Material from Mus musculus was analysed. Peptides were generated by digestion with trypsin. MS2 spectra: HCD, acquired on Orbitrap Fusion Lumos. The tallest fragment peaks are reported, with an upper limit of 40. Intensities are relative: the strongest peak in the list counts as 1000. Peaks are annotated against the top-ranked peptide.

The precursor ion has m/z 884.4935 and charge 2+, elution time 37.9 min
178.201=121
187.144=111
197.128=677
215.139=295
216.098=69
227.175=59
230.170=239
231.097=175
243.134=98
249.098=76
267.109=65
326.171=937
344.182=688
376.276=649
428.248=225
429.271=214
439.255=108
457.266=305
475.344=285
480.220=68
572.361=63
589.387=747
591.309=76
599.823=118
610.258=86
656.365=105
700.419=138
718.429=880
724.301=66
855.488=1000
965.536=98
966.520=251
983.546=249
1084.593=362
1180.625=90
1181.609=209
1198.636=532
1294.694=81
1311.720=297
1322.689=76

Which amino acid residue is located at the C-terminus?
Lysine, i.e. K.

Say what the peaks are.
y1	376.276
y2	475.344
y3	589.387
y4	718.429
y5	855.488
y6	983.546
y7	1084.593
y8	1198.636
y8^2	599.823
y9	1311.720
y9^2	656.365
b2	215.139
b3	344.182
b4	457.266
y3-17	572.361
y4-18	700.419
y6-18	965.536
y6-17	966.520
y8-18	1180.625
y8-17	1181.609
y8-17^2	591.309
y9-17	1294.694
b2-18	197.128
b3-18	326.171
b4-18	439.255
a2	187.144
a4	429.271
NT internal	216.098
II internal	227.175
TE internal	231.097
EI internal	243.134
HE-18 internal	249.098
HE internal	267.109
HENV internal	480.220
cleaved tag	230.170

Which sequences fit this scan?
LTEIINTQHENVK[+229.1629] (0.99)